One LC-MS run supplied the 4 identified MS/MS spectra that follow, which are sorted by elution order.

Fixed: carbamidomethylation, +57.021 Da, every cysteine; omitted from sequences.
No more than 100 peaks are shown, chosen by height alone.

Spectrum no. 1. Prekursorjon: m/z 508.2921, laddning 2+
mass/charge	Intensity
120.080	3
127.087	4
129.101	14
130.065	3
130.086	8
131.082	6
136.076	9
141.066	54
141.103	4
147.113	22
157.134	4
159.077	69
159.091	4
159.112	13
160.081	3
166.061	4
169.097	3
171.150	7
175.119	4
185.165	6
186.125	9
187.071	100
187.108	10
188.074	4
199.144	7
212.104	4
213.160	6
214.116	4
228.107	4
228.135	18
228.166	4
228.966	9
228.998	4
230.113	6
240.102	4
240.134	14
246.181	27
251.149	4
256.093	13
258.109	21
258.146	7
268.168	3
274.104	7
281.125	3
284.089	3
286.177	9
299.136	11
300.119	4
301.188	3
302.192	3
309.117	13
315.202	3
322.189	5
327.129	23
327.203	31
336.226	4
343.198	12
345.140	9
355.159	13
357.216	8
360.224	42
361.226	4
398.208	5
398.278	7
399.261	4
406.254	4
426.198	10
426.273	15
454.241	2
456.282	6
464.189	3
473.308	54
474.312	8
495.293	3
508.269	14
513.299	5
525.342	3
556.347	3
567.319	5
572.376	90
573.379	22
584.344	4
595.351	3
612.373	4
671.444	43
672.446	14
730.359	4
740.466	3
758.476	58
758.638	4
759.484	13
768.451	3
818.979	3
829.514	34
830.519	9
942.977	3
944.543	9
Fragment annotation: 129.101 [y1-H2O], 130.086 [y1-NH3], 147.113 [y1], 159.077 [a2], 159.112 [internal-SV-CO], 160.081 [a2 isotope], 169.097 [internal-SV-H2O], 171.150 [internal-VV-CO], 185.165 [internal-VL-CO], 186.125 [internal-NV-CO], 187.071 [b2], 187.108 [internal-SV], 188.074 [b2 isotope], 199.144 [internal-VV], 213.160 [internal-VL], 214.116 [internal-NV], 228.135 [internal-LN], 230.113 [a3], 240.134 [internal-ASV-H2O], 246.181 [y2], 256.093 [internal-DAS-H2O], 258.109 [b3], 258.146 [internal-ASV], 268.168 [internal-SVV-H2O], 274.104 [internal-DAS], 286.177 [internal-SVV], 327.129 [b4-H2O], 327.203 [internal-VLN], 336.226 [y6++], 343.198 [y3-NH3], 345.140 [b4], 357.216 [internal-ASVV], 360.224 [y3], 361.226 [y3 isotope], 399.261 [internal-SVVL], 406.254 [y8-H2O++], 426.198 [b5-H2O], 426.273 [internal-VVLN], 456.282 [y4-NH3], 473.308 [y4], 474.312 [y4 isotope], 572.376 [y5], 573.379 [y5 isotope], 671.444 [y6], 672.446 [y6 isotope], 740.466 [y7-H2O], 758.476 [y7], 759.484 [y7 isotope], 829.514 [y8], 830.519 [y8 isotope], 944.543 [y9]
Likeliest peptide: ADASVVLNVK
Reliability: very high, 99%
PTMs: none | Precursor error: -1.3 ppm | Matched intensity: 78% | Residues the ladder does not order: none

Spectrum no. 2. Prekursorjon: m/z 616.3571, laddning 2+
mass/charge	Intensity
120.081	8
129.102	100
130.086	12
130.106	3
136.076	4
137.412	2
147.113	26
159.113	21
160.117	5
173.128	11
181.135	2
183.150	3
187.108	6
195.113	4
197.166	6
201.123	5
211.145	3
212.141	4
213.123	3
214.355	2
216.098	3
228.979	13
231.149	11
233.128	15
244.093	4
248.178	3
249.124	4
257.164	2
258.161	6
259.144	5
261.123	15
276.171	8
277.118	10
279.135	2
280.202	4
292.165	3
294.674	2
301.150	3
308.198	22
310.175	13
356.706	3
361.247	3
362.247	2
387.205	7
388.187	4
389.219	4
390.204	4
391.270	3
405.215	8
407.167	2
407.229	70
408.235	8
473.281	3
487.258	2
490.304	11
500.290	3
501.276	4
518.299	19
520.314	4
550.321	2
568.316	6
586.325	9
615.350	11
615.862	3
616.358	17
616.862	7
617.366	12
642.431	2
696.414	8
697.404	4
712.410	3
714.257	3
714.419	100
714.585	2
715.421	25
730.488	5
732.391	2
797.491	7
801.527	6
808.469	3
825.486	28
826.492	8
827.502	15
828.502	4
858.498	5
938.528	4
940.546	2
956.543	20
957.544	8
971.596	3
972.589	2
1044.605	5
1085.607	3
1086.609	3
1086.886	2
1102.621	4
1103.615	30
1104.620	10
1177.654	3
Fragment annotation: 120.081 [immonium F], 129.102 [y1-H2O], 130.086 [y1-NH3], 130.106 [y1-H2O isotope], 136.076 [immonium Y], 147.113 [y1], 183.150 [internal-LP-CO], 195.113 [internal-PP], 211.145 [internal-LP], 233.128 [internal-PY-CO], 248.178 [a2], 249.124 [internal-FE-CO], 258.161 [b2-H2O], 259.144 [b2-NH3], 261.123 [internal-PY], 276.171 [b2], 277.118 [internal-FE], 292.165 [y2-H2O], 308.198 [internal-LPP], 310.175 [y2], 356.706 [b6++], 387.205 [b3-H2O], 388.187 [b3-NH3], 389.219 [y3-H2O], 390.204 [y3-NH3], 405.215 [b3], 407.229 [y3], 408.235 [y3 isotope], 487.258 [internal-FELP], 490.304 [a4], 500.290 [b4-H2O], 501.276 [b4-NH3], 518.299 [b4], 520.314 [y4], 568.316 [internal-PPLPY], 616.358 [prec++], 616.862 [prec++ isotope], 712.410 [b6], 714.419 [y6], 715.421 [y6 isotope], 797.491 [a7], 808.469 [b7-NH3], 825.486 [b7], 826.492 [b7 isotope], 827.502 [y7], 828.502 [y7 isotope], 938.528 [y8-H2O], 956.543 [y8], 957.544 [y8 isotope], 1085.607 [b9], 1086.609 [b9 isotope], 1103.615 [y9], 1104.620 [y9 isotope]
Likeliest peptide: KFELPPLPYK
Reliability: very high, 99%
PTMs: none | Precursor error: -1.3 ppm | Matched intensity: 77% | Residues the ladder does not order: none

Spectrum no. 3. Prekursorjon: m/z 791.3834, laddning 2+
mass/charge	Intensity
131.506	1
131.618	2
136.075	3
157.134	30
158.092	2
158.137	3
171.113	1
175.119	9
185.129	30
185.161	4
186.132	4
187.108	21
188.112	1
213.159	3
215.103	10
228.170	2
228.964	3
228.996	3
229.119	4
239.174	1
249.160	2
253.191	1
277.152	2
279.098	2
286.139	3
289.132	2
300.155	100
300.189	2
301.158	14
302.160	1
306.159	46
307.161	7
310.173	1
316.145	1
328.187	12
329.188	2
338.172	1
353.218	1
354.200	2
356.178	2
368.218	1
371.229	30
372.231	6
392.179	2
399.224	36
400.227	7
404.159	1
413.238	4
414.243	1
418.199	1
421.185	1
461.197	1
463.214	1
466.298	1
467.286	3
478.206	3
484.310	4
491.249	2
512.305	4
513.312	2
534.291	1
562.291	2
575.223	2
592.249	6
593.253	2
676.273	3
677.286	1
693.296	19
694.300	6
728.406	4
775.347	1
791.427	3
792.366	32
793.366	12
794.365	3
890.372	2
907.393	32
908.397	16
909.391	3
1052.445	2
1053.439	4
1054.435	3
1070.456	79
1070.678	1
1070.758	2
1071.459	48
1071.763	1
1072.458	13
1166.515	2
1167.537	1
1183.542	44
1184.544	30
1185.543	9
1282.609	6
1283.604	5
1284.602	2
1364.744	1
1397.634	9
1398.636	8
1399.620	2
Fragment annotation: 136.075 [immonium Y], 157.134 [a2], 158.092 [y1-NH3], 158.137 [a2 isotope], 175.119 [y1], 185.129 [b2], 186.132 [b2 isotope], 187.108 [internal-DV-CO], 188.112 [internal-DV-CO isotope], 213.159 [internal-VI], 215.103 [internal-DV], 229.119 [internal-LD], 249.160 [internal-IY-CO], 277.152 [internal-IY], 279.098 [internal-YD], 289.132 [y2-NH3], 300.155 [b3], 301.158 [b3 isotope], 302.160 [b3 2nd isotope], 306.159 [y2], 307.161 [y2 isotope], 328.187 [internal-LDV], 329.188 [internal-LDV isotope], 371.229 [a4], 372.231 [a4 isotope], 392.179 [internal-IYD], 399.224 [b4], 400.227 [b4 isotope], 404.159 [y3-NH3], 421.185 [y3], 478.206 [y4], 484.310 [a5], 491.249 [internal-DVIY], 512.305 [b5], 513.312 [b5 isotope], 575.223 [y5-NH3], 592.249 [y5], 593.253 [y5 isotope], 676.273 [y6-NH3], 693.296 [y6], 694.300 [y6 isotope], 775.347 [y7-NH3], 890.372 [y8-NH3], 907.393 [y8], 908.397 [y8 isotope], 1052.445 [y9-H2O], 1053.439 [y9-NH3], 1054.435 [y9-NH3 isotope], 1070.456 [y9], 1071.459 [y9 isotope], 1072.458 [y9 2nd isotope], 1166.515 [y10-NH3], 1183.542 [y10], 1184.544 [y10 isotope], 1185.543 [y10 2nd isotope], 1282.609 [y11], 1283.604 [y11 isotope], 1284.602 [y11 2nd isotope], 1397.634 [y12], 1398.636 [y12 isotope]
Likeliest peptide: ALDVIYDVTNGDMR
Reliability: very high, 99%
PTMs: none | Precursor error: +1.1 ppm | Matched intensity: 87% | Residues the ladder does not order: A1-L2, D7-V8

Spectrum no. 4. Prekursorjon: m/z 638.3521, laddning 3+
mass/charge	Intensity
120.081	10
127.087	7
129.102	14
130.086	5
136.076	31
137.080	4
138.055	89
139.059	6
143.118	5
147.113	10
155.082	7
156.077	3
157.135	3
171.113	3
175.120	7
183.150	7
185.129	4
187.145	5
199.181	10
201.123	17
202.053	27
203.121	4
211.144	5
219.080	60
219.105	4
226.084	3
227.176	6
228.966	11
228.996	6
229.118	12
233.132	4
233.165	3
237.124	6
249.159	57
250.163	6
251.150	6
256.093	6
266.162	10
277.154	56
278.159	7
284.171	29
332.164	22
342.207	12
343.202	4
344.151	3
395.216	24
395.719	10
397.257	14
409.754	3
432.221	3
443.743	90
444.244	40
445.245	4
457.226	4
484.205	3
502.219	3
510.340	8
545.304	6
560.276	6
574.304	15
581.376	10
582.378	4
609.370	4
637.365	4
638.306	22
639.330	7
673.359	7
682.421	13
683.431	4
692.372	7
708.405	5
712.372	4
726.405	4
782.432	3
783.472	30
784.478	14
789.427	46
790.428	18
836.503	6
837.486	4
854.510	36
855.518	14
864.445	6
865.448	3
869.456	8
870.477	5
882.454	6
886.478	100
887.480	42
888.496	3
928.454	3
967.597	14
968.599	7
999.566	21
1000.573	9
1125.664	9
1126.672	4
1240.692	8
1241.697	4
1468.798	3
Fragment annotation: 129.102 [y1-H2O], 130.086 [y1-NH3], 147.113 [y1], 155.082 [b2-CH4SO], 219.080 [b2], 266.162 [y2-H2O], 284.171 [y2], 332.164 [b3], 397.257 [y3], 457.226 [internal-LDLD], 510.340 [y4], 560.276 [b5], 581.376 [y5], 582.378 [y5 isotope], 673.359 [b6], 682.421 [y6], 783.472 [y7], 784.478 [y7 isotope], 836.503 [y8-H2O], 837.486 [y8-NH3], 854.510 [y8], 855.518 [y8 isotope], 882.454 [b9-CH4SO], 928.454 [b9-H2O], 967.597 [y9], 968.599 [y9 isotope], 1125.664 [y11], 1126.672 [y11 isotope], 1240.692 [y12], 1241.697 [y12 isotope], 1468.798 [y14]
Likeliest peptide: AM[Oxidation]ILDLDGTLATTALLHK
Reliability: very high, 99%
PTMs: oxidation on M2 | Precursor error: +0.3 ppm | Matched intensity: 28% | Residues the ladder does not order: A1-M2, G8-T9

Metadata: Sample conditions: organism: Metallosphaera javensis; material: whole cells; treatment: none (host monoculture). Digestion protease: trypsin. The measurements used Orbitrap Exploris 480 as the mass spectrometer and HCD for fragmentation.